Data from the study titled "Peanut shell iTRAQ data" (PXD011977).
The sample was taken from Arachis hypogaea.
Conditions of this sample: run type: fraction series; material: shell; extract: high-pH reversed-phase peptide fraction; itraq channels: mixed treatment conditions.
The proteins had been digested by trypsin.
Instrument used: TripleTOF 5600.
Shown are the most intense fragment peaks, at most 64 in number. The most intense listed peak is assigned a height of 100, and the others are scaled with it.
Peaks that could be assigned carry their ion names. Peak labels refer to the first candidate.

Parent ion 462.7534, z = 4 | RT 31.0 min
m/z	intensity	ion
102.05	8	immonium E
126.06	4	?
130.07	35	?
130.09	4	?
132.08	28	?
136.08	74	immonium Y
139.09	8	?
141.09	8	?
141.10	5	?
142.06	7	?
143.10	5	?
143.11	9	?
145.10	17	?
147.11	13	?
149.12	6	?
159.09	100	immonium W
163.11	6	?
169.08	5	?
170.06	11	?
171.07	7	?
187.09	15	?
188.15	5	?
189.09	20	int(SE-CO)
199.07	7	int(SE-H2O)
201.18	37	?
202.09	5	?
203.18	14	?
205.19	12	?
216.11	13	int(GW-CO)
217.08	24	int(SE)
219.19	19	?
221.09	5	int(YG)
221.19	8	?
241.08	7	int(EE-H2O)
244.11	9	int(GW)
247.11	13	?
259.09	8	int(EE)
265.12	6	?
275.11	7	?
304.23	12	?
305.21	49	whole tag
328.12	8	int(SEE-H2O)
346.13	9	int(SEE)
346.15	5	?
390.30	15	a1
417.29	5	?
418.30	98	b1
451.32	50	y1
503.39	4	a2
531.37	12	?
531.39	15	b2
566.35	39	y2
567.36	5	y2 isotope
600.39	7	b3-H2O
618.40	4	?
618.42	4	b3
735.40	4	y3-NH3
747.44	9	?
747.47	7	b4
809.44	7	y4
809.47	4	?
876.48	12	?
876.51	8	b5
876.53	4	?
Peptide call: [iTRAQ8plex]-ILSEEYGWDK[iTRAQ8plex] [99%]
Modifications: an iTRAQ 8-plex tag on the N-terminus and an iTRAQ 8-plex tag on K10 | Elemental formula: C71[13C]14H130N18[15N]2O25 | Error: -4.4 ppm | Bonds covered: 8 of 9 | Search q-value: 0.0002 | Order not shown by the fragments: G7-W8